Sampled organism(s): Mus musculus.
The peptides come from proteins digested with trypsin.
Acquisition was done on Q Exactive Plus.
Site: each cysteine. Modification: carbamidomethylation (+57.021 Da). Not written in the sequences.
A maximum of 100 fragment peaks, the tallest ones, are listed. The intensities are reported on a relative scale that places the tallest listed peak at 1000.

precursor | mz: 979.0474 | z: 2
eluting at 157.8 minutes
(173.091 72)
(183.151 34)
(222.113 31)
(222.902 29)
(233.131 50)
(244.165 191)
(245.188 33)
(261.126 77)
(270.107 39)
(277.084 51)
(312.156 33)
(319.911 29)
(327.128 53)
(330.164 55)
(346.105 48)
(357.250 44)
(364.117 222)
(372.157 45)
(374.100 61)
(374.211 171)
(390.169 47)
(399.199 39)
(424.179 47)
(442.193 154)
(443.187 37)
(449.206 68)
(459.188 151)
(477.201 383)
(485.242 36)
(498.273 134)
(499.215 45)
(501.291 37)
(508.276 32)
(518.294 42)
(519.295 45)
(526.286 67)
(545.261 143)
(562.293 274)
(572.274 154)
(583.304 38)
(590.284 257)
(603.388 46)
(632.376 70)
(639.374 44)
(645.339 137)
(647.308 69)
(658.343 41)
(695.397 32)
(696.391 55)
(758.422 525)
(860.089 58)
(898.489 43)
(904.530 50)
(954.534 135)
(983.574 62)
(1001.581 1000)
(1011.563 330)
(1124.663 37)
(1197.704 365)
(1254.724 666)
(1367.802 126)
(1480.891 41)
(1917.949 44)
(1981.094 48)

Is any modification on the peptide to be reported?
The answer is yes: oxidation on M4.

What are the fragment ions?
244.165 y2, 357.250 y3, 603.388 y5, 904.530 y8, 1001.581 y9, 501.291 y9 2+, 1197.704 y11, 1254.724 y12, 1367.802 y13, 1480.891 y14, 330.164 b3, 477.201 b4, 590.284 b5, 312.156 b3-H2O, 459.188 b4-H2O, 526.286 b5-CH4SO, 572.274 b5-H2O, 639.374 b6-CH4SO, 696.391 b7-CH4SO, 449.206 a4, 562.293 a5, 233.131 internal M(+15.99)L-CO, 261.126 internal M(+15.99)L, 277.084 internal EM(+15.99), 346.105 internal SEM(+15.99)-H2O, 364.117 internal SEM(+15.99), 372.157 internal EM(+15.99)L-H2O, 374.211 internal M(+15.99)LL, 390.169 internal EM(+15.99)L, 399.199 internal PPGF, 498.273 internal PPGFV, 645.339 internal PPGFVF

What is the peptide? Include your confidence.
1. ISEM(+15.99)LLGPVPPGFVFLPK (prob. 99%)

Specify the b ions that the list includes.
b3, b4 and b5.

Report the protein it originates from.
tRNA-dihydrouridine(47) synthase [NAD(P)(+)]-like (Dus3l, Q91XI1), residues 613 to 630.

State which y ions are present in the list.
y2, y3, y5, y8, y9, y11, y12, y13 and y14.

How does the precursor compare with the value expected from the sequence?
Taking 979.0470 as the calculated m/z, the error equals +0.4 ppm.